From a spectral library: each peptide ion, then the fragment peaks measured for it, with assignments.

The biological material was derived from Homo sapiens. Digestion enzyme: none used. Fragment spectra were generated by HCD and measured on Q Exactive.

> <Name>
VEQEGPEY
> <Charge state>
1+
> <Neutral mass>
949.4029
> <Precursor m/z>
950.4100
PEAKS
(101.071, 18) [Imm-Q], (102.055, 4) [Imm-E], (127.086, 8) [GP-CO internal]
(155.081, 22) [GP internal], (199.108, 8) [PE-CO internal], (201.123, 6) [a(2)+]
(227.103, 61) [PE internal], (229.118, 17) [b(2)+], (230.113, 4) [EQ-CO internal]
(240.098, 14) [EQ-H2O internal], (241.082, 5), (256.129, 4)
(258.108, 34) [EQ internal], (266.113, 10) [EGP-H2O internal], (284.124, 57) [EGP internal]
(286.140, 3), (293.113, 18) [y(2)-H2O+], (297.120, 3) [QEG-H2O internal]
(311.124, 6) [y(2)+], (315.130, 20) [QEG internal], (349.150, 4)
(357.177, 31) [b(3)+], (367.161, 8), (369.140, 6) [EQE-H2O internal]
(369.177, 8), (387.151, 5) [EQE internal], (390.166, 22) [y(3)-H2O+]
(395.156, 29), (397.172, 8), (408.176, 100) [y(3)+]
(413.166, 13) [EGPE internal], (415.145, 5), (415.182, 4)
(426.162, 6), (441.197, 4), (444.171, 4) [EQEG internal]
(447.187, 8) [y(4)-H2O+], (458.224, 6) [a(4)+], (465.198, 65) [y(4)+]
(468.208, 4) [b(4)-H2O+], (472.166, 4), (486.219, 17) [b(4)+]
(496.202, 5), (506.188, 6), (515.246, 4) [a(5)+]
(523.214, 6), (524.198, 16), (525.231, 6) [b(5)-H2O+]
(536.334, 8), (536.836, 5), (541.224, 6)
(543.240, 15) [b(5)+], (558.218, 5), (576.230, 7) [y(5)-H2O+]
(594.240, 18) [y(5)+], (619.388, 5), (686.278, 4)
(704.288, 22) [y(6)-H2O+], (722.298, 20) [y(6)+], (751.327, 6) [b(7)-H2O+]
(769.335, 10) [b(7)+], (917.942, 8), (918.445, 4)
(932.401, 8) [precursor-H2O+]
$$$$
Certainty: high